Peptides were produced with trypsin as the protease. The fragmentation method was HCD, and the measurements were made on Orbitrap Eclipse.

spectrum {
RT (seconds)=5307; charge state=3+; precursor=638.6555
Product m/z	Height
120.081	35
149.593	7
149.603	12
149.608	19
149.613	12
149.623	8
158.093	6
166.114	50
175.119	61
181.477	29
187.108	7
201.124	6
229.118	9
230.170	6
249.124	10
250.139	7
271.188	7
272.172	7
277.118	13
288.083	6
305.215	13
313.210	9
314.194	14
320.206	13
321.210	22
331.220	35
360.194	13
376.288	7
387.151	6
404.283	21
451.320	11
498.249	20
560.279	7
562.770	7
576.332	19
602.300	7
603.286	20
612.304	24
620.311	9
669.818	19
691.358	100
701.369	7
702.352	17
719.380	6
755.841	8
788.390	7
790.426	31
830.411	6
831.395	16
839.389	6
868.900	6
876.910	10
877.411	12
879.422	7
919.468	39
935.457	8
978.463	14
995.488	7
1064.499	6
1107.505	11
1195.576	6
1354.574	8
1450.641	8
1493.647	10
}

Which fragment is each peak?
y1 +R (175.119), y2 +R (331.220), y2++ (166.114), y5 +SSD (620.311), y6 +V (719.380), y6++ (360.194), y8 +FE (995.488), y8++ (498.249), y9++ +E (562.770), y10++ +V (612.304), y11++ +D (669.818), y13++ +GD (755.841), b1 +[TMTpro]-V (404.283), b3 +GD (576.332), b4 +D (691.358), b5 +V (790.426), b6 +E (919.468), b8 +FE (1195.576), y1-NH3 (158.093), y2-H2O (313.210), y2-NH3 (314.194), y5-H2O (602.300), y5-NH3 (603.286), y6-H2O (701.369), y6-NH3 (702.352), y7-H2O (830.411), y7-NH3 (831.395), y8-NH3 (978.463), y9-NH3 (1107.505), y13-NH3 (1493.647), a1 (376.288), int(VS) (187.108), int(VE-CO) (201.124), int(VE) (229.118), int(EF-CO) (249.124), int(EF) (277.118), int(GDD) (288.083), int(GDDV) (387.151), immonium F (120.081), cleaved tag (305.215)

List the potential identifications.
[TMTpro]-VGDDVEFEVSSDRR
ID confidence: secure
Runners-up: nothing close

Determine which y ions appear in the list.
y1, y2, y5, y6, y8, y9, y10, y11 and y13.

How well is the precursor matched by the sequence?
From the calculated m/z, 638.6557, an error of -0.2 ppm follows.

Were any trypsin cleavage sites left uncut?
Missed sites: 1, after R13.

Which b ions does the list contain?
b1, b3, b4, b5, b6 and b8.